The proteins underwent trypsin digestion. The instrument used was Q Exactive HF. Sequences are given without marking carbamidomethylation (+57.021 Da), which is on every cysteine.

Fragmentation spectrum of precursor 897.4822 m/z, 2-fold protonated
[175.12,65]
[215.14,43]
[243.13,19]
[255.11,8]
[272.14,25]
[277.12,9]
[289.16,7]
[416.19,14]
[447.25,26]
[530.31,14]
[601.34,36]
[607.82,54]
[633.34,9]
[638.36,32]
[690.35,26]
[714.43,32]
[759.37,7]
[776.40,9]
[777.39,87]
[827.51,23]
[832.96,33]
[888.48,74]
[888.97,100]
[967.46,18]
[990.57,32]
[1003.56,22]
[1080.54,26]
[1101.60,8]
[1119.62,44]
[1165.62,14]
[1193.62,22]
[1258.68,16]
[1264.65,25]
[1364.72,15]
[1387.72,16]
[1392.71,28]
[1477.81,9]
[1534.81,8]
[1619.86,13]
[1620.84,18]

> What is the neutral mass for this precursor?
The expression (m/z − 1.00728) × 2 evaluates to 1792.950 Da.

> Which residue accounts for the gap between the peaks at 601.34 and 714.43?
Between the peaks lies a gap of 113.09, matching leucine or isoleucine (L/I), for which the residue mass is 113.08.

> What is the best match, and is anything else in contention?
EIFEREYLLAQINR
Certainty: 0.99
Other contenders: -

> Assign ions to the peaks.
mz,ion
175.12,y1+
215.14,a2+
243.13,b2+
272.14,y2-NH3+
277.12,internal-FE
289.16,y2+
530.31,y4+
601.34,y5+
638.36,y10++
714.43,y6+
827.51,y7+
832.96,y13++
888.48,prec-H2O++
888.97,prec-NH3++
967.46,b7+
990.57,y8+
1080.54,b8+
1101.60,y9-H2O+
1119.62,y9+
1165.62,a9+
1193.62,b9+
1258.68,y10-NH3+
1264.65,b10+
1364.72,a11+
1387.72,y11-NH3+
1392.71,b11+
1534.81,y12-NH3+
1619.86,b13+

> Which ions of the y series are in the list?
y1, y2, y4, y5, y6, y7, y8, y9, y10 and y13.